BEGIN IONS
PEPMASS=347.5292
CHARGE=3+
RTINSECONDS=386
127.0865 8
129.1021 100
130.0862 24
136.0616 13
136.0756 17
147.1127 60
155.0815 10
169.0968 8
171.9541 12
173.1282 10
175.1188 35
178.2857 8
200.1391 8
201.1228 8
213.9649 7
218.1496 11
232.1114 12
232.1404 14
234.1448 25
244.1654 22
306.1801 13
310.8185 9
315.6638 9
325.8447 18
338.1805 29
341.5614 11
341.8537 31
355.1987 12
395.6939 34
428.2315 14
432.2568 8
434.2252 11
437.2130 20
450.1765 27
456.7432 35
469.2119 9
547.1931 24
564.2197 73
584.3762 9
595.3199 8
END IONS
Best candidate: KGPEEKQPK
ID confidence: secure, 99%
Elemental formula: C45H77N13O15
Mass error: -0.4 ppm
Matched intensity: 39%
Bonds covered: 4 of 8
Observed mass: 1039.566 Da
Order not fixed by the main ion series: P3-Q7
Ions assigned: y1-H2O at 129.10, y1-NH3 at 130.09, y1 at 147.11, b2-NH3 at 169.10, y2 at 244.17, y5-H2O^2 at 306.18, prec-NH3^3 at 341.85, y3-NH3 at 355.20, y7^2 at 428.23, y8^2 at 456.74

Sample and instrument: Organism: Mus musculus. Sample conditions: material: chromatoid body from testis; genotype: Smg6 germ-cell conditional knockout (Ngn3-Cre); extract: DDX4 immunoprecipitation (chromatoid body isolation). Proteolytic enzyme: trypsin. Instrument: LTQ Orbitrap Elite, HCD.